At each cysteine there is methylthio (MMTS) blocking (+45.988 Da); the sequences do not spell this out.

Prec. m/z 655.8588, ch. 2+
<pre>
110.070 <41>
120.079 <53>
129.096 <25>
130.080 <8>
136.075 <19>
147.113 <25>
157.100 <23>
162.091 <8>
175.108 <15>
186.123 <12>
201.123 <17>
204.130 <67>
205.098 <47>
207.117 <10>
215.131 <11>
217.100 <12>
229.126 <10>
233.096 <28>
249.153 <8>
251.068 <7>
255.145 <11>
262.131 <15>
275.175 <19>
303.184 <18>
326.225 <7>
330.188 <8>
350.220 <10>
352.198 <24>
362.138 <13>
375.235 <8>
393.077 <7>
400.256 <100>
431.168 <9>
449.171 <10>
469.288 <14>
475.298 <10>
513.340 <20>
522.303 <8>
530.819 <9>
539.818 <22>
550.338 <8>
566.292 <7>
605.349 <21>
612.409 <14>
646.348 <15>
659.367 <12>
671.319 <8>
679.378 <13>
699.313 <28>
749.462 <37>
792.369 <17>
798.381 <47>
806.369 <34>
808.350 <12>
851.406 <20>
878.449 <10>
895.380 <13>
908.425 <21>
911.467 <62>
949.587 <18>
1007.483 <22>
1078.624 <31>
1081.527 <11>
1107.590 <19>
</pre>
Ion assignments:
mz,ion
147.113,y1
400.256,y4
513.340,y5
612.409,y6
749.462,y7
375.235,y7 2+
949.587,y9
475.298,y9 2+
1078.624,y10
539.818,y10 2+
233.096,b2
362.138,b3
449.171,b4
699.313,b6
798.381,b7
911.467,b8
1107.590,b10
186.123,y2-H2O
205.098,a2
671.319,a6
201.123,int. SL
350.220,int. LHV
110.070,immonium H
Sequence: TMESLHVIPVGK
Confidence: confident, 99%
Chemical formula: C58H99N15O17S | Calculated mass: 1309.7064 Da | Share of listed intensity explained: 49% | Bond coverage: 9 of 11 | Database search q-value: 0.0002 | Termini: one end was not made by the enzyme

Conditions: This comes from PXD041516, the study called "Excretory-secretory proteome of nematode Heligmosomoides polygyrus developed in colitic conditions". Species sampled: Heligmosomoides polygyrus bakeri. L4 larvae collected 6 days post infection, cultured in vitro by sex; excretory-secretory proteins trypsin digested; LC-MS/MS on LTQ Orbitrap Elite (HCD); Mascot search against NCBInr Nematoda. Sample details: material: excretory-secretory products; time: L4 stage (6 days post infection). The digest was prepared with trypsin. For these measurements the instrument was LTQ Orbitrap Elite.